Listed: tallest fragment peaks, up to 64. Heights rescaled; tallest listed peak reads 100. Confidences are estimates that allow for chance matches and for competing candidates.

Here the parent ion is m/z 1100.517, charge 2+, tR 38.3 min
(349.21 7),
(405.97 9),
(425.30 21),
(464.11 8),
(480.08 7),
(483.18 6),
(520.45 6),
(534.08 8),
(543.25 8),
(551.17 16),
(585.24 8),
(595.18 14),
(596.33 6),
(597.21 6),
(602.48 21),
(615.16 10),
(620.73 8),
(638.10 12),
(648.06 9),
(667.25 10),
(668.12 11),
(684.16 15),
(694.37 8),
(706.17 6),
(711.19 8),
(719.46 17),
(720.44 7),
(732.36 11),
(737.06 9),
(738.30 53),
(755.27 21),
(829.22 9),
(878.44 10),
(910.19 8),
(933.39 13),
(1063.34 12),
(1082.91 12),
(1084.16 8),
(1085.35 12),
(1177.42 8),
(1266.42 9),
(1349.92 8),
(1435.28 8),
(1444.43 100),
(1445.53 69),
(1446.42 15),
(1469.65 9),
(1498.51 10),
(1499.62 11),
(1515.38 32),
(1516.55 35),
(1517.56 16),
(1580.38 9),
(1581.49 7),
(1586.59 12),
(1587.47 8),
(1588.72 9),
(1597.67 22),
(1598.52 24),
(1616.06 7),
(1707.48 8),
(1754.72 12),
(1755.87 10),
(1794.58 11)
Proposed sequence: NSGDAPAAAPGNN(+0.98)ETTEPVGTTK (55%) / NSGDAPAAAPGN(+0.98)NETTEPVGTTK (10%) / NSGDAPAAAPGNNETTEPVGTTK at M+1 (10%)
What each peak is for the leading candidate: y(3) 349.21; y(4) 405.97; y(9) 933.39; y(11) 1177.42; y(14) 1445.53; y(15) 1516.55; y(18)^2+ 878.44; b(8) 684.16; b(9) 755.27; b(17) 1598.52; b(19) 1794.58; y(15)-18 1498.51; y(15)-17 1499.62; b(7)-18 595.18; b(8)-17 667.25; b(9)-18 737.06; b(9)-17 738.30; b(7)-18 M+1 596.33; y(14) M+1 1446.42; y(15) M+1 1517.56

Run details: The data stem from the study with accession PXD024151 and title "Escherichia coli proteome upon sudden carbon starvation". The material is from Escherichia coli. Sample details: material: cells. Enzyme used for proteolysis: trypsin. Instrument = LTQ Orbitrap Elite; fragmentation = CID. MS2 resolution: low (0.5 m/z tolerance).